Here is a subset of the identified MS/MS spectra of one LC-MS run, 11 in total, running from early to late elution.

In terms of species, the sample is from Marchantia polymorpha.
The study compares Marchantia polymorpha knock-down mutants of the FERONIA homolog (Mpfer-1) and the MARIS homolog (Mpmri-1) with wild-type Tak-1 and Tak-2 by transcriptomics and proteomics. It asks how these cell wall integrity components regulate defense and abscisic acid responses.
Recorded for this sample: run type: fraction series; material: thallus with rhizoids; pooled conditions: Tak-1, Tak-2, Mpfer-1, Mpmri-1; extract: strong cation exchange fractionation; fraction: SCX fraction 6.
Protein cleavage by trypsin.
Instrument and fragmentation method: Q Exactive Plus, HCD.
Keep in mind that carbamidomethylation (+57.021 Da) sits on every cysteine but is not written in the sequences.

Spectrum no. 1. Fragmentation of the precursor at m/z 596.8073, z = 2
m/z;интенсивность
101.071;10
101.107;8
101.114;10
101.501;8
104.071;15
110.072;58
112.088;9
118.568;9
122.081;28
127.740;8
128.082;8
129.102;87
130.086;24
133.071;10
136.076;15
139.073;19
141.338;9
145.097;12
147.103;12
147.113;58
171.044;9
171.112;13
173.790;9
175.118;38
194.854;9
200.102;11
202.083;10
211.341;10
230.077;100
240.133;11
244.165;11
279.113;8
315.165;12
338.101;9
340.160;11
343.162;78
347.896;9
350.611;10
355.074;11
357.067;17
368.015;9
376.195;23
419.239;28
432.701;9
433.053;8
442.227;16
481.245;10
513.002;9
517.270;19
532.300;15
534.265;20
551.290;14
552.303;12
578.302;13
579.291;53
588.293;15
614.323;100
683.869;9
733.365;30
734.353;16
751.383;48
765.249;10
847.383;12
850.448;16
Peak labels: 147.113 y1 +K, 517.270 y4 +NQQ, 614.323 y5 +P, 751.383 y6 +H, 376.195 y6(2+), 850.448 y7 +V, 230.077 b2 +DN, 343.162 b3 +L, 442.227 b4 +V, 579.291 b5 +H, 129.102 y1-18, 130.086 y1-17, 734.353 y6-17, 202.083 a2, 315.165 a3, 551.290 a5, 588.293 prec-17(2+), 340.160 internal PNQ, 101.071 Imm-Q, 101.107 Imm-K, 110.072 Imm-H
Rank 1: DNLVHPNQQK
Probability: 0.99
Could also be: none in contention

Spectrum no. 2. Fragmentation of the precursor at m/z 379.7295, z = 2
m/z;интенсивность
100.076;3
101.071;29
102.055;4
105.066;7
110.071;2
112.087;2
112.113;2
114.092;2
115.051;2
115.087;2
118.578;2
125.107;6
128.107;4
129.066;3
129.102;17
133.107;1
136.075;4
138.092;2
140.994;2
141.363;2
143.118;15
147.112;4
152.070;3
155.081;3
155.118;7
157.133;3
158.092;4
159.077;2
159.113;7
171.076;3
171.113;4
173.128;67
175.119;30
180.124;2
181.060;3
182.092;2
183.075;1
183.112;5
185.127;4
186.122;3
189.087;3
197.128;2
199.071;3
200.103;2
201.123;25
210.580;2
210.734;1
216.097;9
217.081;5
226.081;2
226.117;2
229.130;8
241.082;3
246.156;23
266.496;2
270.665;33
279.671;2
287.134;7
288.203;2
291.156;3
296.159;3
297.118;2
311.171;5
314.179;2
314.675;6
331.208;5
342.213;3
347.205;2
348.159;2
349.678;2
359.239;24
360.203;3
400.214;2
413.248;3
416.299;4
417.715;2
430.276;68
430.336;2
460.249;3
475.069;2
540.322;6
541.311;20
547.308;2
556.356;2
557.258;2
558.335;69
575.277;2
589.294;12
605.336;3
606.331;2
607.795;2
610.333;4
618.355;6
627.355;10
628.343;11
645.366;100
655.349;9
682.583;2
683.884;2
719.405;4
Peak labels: 175.119 y1 +R, 246.156 y2 +A, 359.239 y3 +L, 430.276 y4 +A, 558.335 y5 +Q, 279.671 y5(2+), 645.366 y6 +S, 201.123 b2 +LS, 400.214 b4 +QA, 158.092 y1-17, 229.130 y2-17, 342.213 y3-17, 413.248 y4-17, 541.311 y5-17, 627.355 y6-18, 628.343 y6-17, 314.179 y6-18(2+), 314.675 y6-17(2+), 183.112 b2-18, 311.171 b3-18, 173.128 a2, 157.133 internal AL-28, 185.127 internal AL, 200.103 internal QA, 216.097 internal SQ, 287.134 internal SQA, 101.071 Imm-Q, 112.087 Imm-R-17
Rank 1: LSQALAR
Probability: 0.99
Could also be: none in contention

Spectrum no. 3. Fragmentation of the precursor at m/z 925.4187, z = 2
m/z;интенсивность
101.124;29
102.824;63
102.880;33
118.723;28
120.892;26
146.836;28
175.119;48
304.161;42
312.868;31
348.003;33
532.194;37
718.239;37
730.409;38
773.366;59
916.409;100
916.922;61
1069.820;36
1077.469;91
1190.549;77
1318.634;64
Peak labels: 175.119 y1 +R, 304.161 y2 +E, 1077.469 y8, 1190.549 y9 +I, 532.194 b5, 773.366 b7 +KI, 916.409 prec-18(2+)
Rank 1: GTDEEKIEEEKEEER
Probability: 0.90
Could also be: none in contention

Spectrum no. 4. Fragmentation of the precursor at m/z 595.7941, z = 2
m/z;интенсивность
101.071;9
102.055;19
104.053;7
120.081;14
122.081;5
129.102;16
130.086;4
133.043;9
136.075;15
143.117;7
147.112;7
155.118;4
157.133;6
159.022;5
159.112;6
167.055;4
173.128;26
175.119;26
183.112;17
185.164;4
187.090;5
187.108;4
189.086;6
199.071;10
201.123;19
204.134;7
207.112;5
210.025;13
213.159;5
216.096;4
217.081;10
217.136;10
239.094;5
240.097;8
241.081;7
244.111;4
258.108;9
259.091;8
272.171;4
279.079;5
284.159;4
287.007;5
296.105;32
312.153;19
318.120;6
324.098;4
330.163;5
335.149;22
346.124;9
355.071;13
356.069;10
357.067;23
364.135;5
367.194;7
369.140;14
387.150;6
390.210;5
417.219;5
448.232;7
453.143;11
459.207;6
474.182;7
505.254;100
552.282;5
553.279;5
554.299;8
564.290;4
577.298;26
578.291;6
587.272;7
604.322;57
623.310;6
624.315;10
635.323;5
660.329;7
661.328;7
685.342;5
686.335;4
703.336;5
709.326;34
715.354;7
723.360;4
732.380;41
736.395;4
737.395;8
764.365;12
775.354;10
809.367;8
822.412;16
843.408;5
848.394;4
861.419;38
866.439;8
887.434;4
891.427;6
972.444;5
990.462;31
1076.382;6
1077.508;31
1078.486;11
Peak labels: 175.119 y1 +R, 335.149 y2 +C, 448.232 y3 +I, 505.254 y4 +G, 604.322 y5 +V, 732.380 y6 +Q, 861.419 y7 +E, 990.462 y8 +E, 201.123 b2 +LS, 330.163 b3 +E, 459.207 b4 +E, 587.272 b5 +Q, 686.335 b6 +V, 318.120 y2-17, 715.354 y6-17, 843.408 y7-18, 183.112 b2-18, 312.153 b3-18, 173.128 a2, 189.086 internal SE-28, 199.071 internal SE-18, 217.081 internal SE, 240.097 internal EQ-18, 241.081 internal EE-18, 258.108 internal EQ, 259.091 internal EE, 346.124 internal SEE, 369.140 internal EEQ-18, 387.150 internal EEQ, 474.182 internal SEEQ, 101.071 Imm-Q, 102.055 Imm-E, 133.043 Imm-C(cam)
Rank 1: LSEEQVGICR
Probability: 0.99
Could also be: none in contention
Further peaks fit a co-eluting peptide: CYELAGQYGK (2+, m/z 594.77): 147.112 y1, 204.134 y2, 324.098 b2, 367.194 y3, 453.143 b3, 623.310 y6, 736.395 y7

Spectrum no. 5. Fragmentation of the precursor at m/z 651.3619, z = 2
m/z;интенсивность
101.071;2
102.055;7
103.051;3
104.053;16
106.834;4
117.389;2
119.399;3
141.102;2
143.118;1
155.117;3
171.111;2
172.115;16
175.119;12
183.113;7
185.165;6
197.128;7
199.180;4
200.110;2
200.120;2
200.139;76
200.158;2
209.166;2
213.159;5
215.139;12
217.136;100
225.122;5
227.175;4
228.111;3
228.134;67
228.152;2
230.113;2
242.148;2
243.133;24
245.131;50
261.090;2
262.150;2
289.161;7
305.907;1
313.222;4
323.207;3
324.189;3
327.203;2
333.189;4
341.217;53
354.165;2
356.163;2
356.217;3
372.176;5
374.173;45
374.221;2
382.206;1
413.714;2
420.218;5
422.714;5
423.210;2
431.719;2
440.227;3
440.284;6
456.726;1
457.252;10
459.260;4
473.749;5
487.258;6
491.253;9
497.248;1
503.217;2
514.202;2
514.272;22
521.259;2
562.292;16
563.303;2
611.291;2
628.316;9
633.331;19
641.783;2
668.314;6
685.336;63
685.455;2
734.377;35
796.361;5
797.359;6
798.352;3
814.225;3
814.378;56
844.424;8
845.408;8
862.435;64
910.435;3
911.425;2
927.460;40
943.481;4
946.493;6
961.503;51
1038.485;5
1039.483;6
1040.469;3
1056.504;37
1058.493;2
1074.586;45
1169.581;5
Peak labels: 175.119 y1 +R, 333.189 y3 +GT, 420.218 y4 +S, 491.253 y5 +A, 562.292 y6 +A, 633.331 y7 +A, 734.377 y8 +T, 862.435 y9 +Q, 431.719 y9(2+), 961.503 y10 +V, 1074.586 y11 +L, 228.134 b2 +NI, 341.217 b3 +L, 440.284 b4 +V, 844.424 y9-18, 845.408 y9-17, 422.714 y9-18(2+), 423.210 y9-17(2+), 323.207 b3-18, 324.189 b3-17, 200.139 a2, 313.222 a3, 185.165 internal LV-28, 199.180 internal IL-28, 213.159 internal LV, 227.175 internal IL, 230.113 internal QT, 101.071 Imm-Q
Rank 1: NILVQTAAASGTR
Probability: 0.99
Could also be: none in contention
Further peaks fit a co-eluting peptide: MLELEGNGPANR (2+, m/z 650.82): 245.131 b2, 289.161 y2, 374.173 b3, 457.252 y4, 487.258 b4, 514.272 y5, 628.316 y6, 685.336 y7, 814.378 y8, 927.460 y9, 1056.504 y10, 1169.581 y11

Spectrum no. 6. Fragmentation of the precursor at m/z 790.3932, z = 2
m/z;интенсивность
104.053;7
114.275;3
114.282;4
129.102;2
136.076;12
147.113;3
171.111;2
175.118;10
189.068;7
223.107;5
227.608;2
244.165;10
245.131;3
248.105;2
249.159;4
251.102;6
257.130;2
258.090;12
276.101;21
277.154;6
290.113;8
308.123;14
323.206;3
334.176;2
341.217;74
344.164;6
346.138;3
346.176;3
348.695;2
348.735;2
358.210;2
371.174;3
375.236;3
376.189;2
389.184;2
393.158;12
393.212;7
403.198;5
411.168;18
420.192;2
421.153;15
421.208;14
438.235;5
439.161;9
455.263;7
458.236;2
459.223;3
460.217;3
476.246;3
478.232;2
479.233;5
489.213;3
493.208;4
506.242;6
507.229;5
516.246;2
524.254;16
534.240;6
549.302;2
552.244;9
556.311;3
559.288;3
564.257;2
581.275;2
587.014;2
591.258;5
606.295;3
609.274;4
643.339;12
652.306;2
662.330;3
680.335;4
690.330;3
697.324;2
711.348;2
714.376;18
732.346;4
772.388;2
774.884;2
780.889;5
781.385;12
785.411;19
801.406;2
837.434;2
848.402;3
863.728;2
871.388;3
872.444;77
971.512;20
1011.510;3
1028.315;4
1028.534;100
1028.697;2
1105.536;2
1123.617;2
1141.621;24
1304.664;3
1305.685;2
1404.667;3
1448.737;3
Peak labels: 147.113 y1 +K, 244.165 y2 +P, 341.217 y3 +P, 455.263 y4 +N, 556.311 y5 +T, 643.339 y6 +S, 714.376 y7 +A, 785.411 y8 +A, 393.212 y8(2+), 872.444 y9 +S, 971.512 y10 +V, 1028.534 y11 +G, 1141.621 y12 +L, 1304.664 y13 +Y, 1448.737 y15 +GS, 189.068 b2 +MG, 276.101 b3 +S, 439.161 b4 +Y, 552.244 b5 +L, 609.274 b6 +G, 129.102 y1-18, 323.206 y3-18, 438.235 y4-17, 1011.510 y11-17, 1123.617 y12-18, 258.090 b3-18, 421.153 b4-18, 534.240 b5-18, 591.258 b6-18, 690.330 b7-18, 848.402 b9-18, 248.105 a3, 411.168 a4, 524.254 a5, 581.275 a6, 781.385 prec-18(2+), 171.111 internal LG, 223.107 internal SY-28, 249.159 internal YL-28, 251.102 internal SY, 277.154 internal YL, 290.113 internal GSY-18, 308.123 internal GSY, 334.176 internal YLG, 421.208 internal GSYL, 104.053 Imm-M, 136.076 Imm-Y
Rank 1: MGSYLGVSAASTNPPK
Probability: 0.99
Could also be: none in contention

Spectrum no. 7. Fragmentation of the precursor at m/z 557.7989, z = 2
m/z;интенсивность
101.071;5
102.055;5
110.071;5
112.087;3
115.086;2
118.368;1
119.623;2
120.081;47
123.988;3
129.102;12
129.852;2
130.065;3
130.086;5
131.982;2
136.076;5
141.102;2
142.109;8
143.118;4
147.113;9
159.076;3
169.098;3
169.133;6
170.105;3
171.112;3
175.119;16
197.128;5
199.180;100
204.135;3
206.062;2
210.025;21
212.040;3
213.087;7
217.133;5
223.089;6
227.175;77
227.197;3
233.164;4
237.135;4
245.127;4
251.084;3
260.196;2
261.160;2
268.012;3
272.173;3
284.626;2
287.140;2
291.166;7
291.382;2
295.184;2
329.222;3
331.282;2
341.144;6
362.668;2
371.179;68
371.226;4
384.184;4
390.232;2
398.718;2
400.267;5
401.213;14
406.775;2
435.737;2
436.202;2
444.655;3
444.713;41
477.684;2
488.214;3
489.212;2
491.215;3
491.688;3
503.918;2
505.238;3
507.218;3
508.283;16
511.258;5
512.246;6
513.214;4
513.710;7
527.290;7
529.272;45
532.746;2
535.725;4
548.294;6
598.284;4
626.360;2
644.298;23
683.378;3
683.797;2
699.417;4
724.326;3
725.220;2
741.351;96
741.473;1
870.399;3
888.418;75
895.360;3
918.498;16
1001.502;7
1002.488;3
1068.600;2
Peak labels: 175.119 y1 +R, 401.213 y3 +PE, 529.272 y4 +Q, 644.298 y5 +D, 741.351 y6 +P, 371.179 y6(2+), 888.418 y7 +F, 444.713 y7(2+), 1001.502 y8 +I, 227.175 b2 +II, 384.184 y3-17, 511.258 y4-18, 512.246 y4-17, 724.326 y6-17, 362.668 y6-17(2+), 436.202 y7-17(2+), 199.180 a2, 213.087 internal PD, 217.133 internal FP-28, 233.164 internal IF-28, 245.127 internal FP, 261.160 internal IF, 341.144 internal PDQ, 488.214 internal FPDQ, 101.071 Imm-Q, 102.055 Imm-E, 112.087 Imm-R-17, 120.081 Imm-F
Rank 1: IIFPDQPER
Probability: 0.99
Could also be: none in contention

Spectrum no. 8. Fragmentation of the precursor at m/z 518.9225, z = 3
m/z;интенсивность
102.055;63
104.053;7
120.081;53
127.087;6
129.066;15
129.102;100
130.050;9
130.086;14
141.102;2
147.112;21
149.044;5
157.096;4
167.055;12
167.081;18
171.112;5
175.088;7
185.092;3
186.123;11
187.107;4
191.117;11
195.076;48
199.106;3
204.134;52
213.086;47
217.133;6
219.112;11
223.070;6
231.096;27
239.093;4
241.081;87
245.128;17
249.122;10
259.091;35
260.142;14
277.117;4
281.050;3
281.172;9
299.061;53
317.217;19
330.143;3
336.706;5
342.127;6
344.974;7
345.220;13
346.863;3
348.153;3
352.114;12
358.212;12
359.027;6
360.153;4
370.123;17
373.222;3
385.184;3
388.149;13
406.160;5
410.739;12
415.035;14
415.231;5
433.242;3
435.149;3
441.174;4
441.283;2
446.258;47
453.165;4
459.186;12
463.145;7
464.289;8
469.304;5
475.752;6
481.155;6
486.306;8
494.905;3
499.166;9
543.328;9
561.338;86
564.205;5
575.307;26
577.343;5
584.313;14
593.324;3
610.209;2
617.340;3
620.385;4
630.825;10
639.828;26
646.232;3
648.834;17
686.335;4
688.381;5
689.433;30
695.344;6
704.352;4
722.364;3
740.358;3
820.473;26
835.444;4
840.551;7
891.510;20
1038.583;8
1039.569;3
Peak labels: 147.112 y1 +K, 204.134 y2 +G, 317.217 y3 +I, 464.289 y4 +F, 561.338 y5 +P, 281.172 y5(2+), 689.433 y6 +K, 345.220 y6(2+), 820.473 y7 +M, 410.739 y7(2+), 891.510 y8 +A, 446.258 y8(2+), 1038.583 y9 +F, 584.313 y10(2+) +E, 648.834 y11(2+) +E, 259.091 b2 +EE, 129.102 y1-18, 130.086 y1-17, 186.123 y2-18, 187.107 y2-17, 336.706 y6-17(2+), 575.307 y10-18(2+), 639.828 y11-18(2+), 704.352 y12-18(2+), 241.081 b2-18, 370.123 b3-18, 499.166 b4-18, 646.232 b5-18, 102.055 a1, 231.096 a2, 171.112 internal IG, 191.117 internal FA-28, 217.133 internal PF-28, 219.112 internal FA, 245.128 internal PF, 249.122 internal EF-28, 260.142 internal MK, 277.117 internal EF, 330.143 internal EFA-18, 348.153 internal EFA, 358.212 internal PFI, 373.222 internal KPF, 388.149 internal EEF-18, 406.160 internal EEF, 415.231 internal PFIG, 486.306 internal KPFI, 104.053 Imm-M, 120.081 Imm-F
Rank 1: EEEEFAMKPFIGK
Probability: 0.99
Could also be: none in contention

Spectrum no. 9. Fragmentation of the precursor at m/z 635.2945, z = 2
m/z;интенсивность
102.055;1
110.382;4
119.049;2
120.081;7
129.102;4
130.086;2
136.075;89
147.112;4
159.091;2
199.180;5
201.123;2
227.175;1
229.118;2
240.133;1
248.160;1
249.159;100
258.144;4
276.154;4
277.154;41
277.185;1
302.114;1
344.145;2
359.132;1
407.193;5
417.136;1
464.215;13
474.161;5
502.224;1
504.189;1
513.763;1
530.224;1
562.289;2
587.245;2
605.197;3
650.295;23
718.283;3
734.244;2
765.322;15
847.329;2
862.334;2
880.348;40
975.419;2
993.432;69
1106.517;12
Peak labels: 147.112 y1 +K, 276.154 y2 +E, 407.193 y3 +M, 464.215 y4 +G, 650.295 y5 +W, 765.322 y6 +D, 880.348 y7 +D, 993.432 y8 +I, 1106.517 y9 +L, 277.154 b2 +YL, 129.102 y1-18, 130.086 y1-17, 258.144 y2-18, 862.334 y7-18, 975.419 y8-18, 249.159 a2, 199.180 internal LI-28, 201.123 internal ID-28, 227.175 internal LI, 229.118 internal ID, 302.114 internal DW, 344.145 internal IDD, 359.132 internal DWG, 474.161 internal DDWG, 504.189 internal WGME, 530.224 internal IDDW, 102.055 Imm-E, 136.075 Imm-Y, 159.091 Imm-W
Rank 1: YLIDDWGMEK
Probability: 0.99
Could also be: none in contention

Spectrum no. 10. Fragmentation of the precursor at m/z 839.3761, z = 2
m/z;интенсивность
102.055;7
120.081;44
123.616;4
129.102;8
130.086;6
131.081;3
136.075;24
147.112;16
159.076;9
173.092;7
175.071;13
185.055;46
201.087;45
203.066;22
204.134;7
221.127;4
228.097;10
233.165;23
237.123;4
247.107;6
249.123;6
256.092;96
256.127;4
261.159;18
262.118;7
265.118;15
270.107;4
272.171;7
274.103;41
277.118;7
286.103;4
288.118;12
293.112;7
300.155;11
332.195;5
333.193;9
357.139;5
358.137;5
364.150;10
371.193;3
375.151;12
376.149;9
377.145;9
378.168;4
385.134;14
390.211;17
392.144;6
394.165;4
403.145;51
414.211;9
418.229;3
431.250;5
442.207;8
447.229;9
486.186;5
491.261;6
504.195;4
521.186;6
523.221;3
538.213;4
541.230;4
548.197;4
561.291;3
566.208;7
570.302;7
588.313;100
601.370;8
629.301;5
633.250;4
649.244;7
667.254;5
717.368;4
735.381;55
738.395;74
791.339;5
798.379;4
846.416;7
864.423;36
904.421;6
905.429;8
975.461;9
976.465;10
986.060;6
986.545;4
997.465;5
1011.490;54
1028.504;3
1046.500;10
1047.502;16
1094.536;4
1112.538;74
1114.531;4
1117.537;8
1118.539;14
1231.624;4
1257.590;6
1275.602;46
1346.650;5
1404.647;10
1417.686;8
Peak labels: 147.112 y1 +K, 333.193 y2 +W, 390.211 y3 +G, 491.261 y4 +T, 588.313 y5 +P, 735.381 y6 +F, 864.423 y7 +E, 1011.490 y8 +F, 1112.538 y9 +T, 1275.602 y10 +Y, 1404.647 y11 +E, 203.066 b2 +DS, 274.103 b3 +A, 403.145 b4 +E, 566.208 b5 +Y, 667.254 b6 +T, 129.102 y1-18, 130.086 y1-17, 570.302 y5-18, 717.368 y6-18, 846.416 y7-18, 1094.536 y9-18, 1257.590 y10-18, 629.301 y10-18(2+), 185.055 b2-18, 256.092 b3-18, 385.134 b4-18, 548.197 b5-18, 649.244 b6-18, 175.071 a2, 375.151 a4, 538.213 a5, 131.081 internal SA-28, 159.076 internal SA, 173.092 internal AE-28, 201.087 internal AE, 221.127 internal TF-28, 237.123 internal YT-28, 247.107 internal YT-18, 249.123 internal TF, 256.127 internal PTG, 265.118 internal YT, 270.107 internal SAE-18, 277.118 internal FE, 288.118 internal SAE, 293.112 internal EY, 364.150 internal AEY, 378.168 internal TFE, 442.207 internal PTGW, 541.230 internal EYTF, 102.055 Imm-E, 120.081 Imm-F, 136.075 Imm-Y
Rank 1: DSAEYTFEFPTGWK
Probability: 0.99
Could also be: none in contention

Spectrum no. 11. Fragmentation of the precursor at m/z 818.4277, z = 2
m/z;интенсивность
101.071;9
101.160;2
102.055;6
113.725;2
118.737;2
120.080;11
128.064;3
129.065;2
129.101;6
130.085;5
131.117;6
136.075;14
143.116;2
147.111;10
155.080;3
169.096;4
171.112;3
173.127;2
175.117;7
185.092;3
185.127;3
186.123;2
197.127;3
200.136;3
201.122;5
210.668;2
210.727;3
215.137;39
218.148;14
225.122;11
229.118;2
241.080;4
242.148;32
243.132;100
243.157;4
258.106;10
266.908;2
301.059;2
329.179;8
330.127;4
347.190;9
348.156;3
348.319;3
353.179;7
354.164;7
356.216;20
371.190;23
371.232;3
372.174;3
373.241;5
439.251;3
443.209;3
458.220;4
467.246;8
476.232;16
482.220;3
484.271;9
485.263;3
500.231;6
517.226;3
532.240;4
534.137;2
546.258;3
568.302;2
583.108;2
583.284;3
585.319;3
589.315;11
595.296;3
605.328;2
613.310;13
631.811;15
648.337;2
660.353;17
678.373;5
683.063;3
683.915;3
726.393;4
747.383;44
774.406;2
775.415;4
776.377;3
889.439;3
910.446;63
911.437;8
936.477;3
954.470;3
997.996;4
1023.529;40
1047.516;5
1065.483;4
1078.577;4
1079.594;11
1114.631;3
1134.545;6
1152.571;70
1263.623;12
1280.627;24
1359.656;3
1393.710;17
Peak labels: 147.111 y1 +K, 218.148 y2 +A, 347.190 y3 +E, 476.232 y4 +E, 589.315 y5 +I, 660.353 y6 +A, 747.383 y7 +S, 910.446 y8 +Y, 1023.529 y9 +L, 1152.571 y10 +E, 1280.627 y11 +Q, 1393.710 y12 +L, 243.132 b2 +LE, 356.216 b3 +L, 484.271 b4 +Q, 613.310 b5 +E, 726.393 b6 +L, 129.101 y1-18, 130.085 y1-17, 200.136 y2-18, 201.122 y2-17, 329.179 y3-18, 458.220 y4-18, 631.811 y11-18(2+), 225.122 b2-18, 467.246 b4-17, 215.137 a2, 585.319 a5, 185.127 internal AI, 242.148 internal LQ, 258.106 internal QE, 330.127 internal EEA, 353.179 internal ELQ-18, 354.164 internal IEE-18, 371.190 internal ELQ, 372.174 internal IEE, 443.209 internal AIEE, 500.231 internal ELQE, 101.071 Imm-Q, 102.055 Imm-E, 136.075 Imm-Y
Rank 1: LELQELYSAIEEAK
Probability: 0.99
Could also be: none in contention